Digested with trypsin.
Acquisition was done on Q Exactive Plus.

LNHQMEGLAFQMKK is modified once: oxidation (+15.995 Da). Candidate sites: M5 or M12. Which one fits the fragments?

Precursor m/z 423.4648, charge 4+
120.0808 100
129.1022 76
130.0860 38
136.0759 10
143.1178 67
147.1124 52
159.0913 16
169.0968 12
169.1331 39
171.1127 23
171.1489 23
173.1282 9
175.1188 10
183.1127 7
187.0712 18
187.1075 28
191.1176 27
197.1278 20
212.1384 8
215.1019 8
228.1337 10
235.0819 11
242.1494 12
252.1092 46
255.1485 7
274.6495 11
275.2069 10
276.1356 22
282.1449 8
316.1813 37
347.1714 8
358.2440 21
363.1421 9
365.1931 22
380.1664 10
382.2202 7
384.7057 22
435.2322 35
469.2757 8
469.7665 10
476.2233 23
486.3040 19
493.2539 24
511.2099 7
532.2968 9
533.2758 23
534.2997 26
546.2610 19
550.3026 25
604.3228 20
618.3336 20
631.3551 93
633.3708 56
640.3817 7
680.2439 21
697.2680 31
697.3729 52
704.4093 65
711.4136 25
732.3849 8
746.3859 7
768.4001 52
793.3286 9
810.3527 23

LNHQMEGLAFQM(+15.99)KK, with M12 as the site. Placement on M12 fits y4 at 550.3026, y5 at 697.3729 and y6 at 768.4001; placement on M5 does not.

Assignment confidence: 0.99
Peaks accounted for:
* 147.1124 = y1 +K
* 275.2069 = y2 +K
* 550.3026 = y4 +QM(+15.99)
* 697.3729 = y5 +F
* 768.4001 = y6 +A
* 384.7057 = y6^2
* 469.7665 = y8^2 +GL
* 228.1337 = b2 +LN
* 365.1931 = b3 +H
* 493.2539 = b4 +Q
* 810.3527 = b7 +MEG
* 129.1022 = y1-18
* 130.0860 = y1-17
* 358.2440 = y3-64
* 486.3040 = y4-64
* 533.2758 = y4-17
* 633.3708 = y5-64
* 704.4093 = y6-64
* 476.2233 = b4-17
* 793.3286 = b7-17
* 242.1494 = int(GLA)
* 347.1714 = int(AFQ)
* 380.1664 = int(NHQ)
* 511.2099 = int(NHQM)
* 120.0808 = imm F